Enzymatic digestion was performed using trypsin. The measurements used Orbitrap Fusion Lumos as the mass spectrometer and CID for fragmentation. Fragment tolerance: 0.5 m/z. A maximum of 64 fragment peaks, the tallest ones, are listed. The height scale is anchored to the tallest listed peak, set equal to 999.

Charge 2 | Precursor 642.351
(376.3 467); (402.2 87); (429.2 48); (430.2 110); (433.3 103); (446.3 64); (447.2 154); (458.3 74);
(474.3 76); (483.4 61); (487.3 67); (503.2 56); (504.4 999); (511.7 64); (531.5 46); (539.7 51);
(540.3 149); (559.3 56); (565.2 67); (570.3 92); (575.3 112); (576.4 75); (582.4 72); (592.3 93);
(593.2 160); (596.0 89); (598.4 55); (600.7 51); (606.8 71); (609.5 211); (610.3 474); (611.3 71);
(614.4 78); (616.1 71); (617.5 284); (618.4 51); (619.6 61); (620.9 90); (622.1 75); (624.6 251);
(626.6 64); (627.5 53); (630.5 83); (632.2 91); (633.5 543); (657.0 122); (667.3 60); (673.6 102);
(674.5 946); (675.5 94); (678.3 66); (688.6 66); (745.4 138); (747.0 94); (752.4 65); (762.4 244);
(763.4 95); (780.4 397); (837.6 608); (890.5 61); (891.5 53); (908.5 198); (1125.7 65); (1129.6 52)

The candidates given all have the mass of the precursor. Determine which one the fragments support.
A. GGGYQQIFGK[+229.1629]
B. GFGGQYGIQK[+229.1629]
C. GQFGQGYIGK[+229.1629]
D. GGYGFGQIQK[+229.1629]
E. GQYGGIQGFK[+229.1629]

GFGGQYGIQK[+229.1629], option B. b and y ions matched in the spectrum: 3 for A, 13 for B, 4 for C, 9 for D and 3 for E.

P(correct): 99%
Fragment assignments:
* 376.3 = y1
* 429.2 = b5-H2O
* 430.2 = b5-NH3
* 447.2 = b5
* 483.4 = y6^2
* 487.3 = y2-NH3
* 504.4 = y2
* 540.3 = y8^2
* 592.3 = b6-H2O
* 593.2 = b6-NH3
* 610.3 = b6
* 611.3 = b6 iso1
* 617.5 = y3
* 618.4 = y3 iso1
* 633.5 = precursor-H2O^2
* 667.3 = b7
* 674.5 = y4
* 675.5 = y4 iso1
* 752.4 = a8
* 762.4 = b8-H2O
* 780.4 = b8
* 837.6 = y5
* 890.5 = b9-H2O
* 908.5 = b9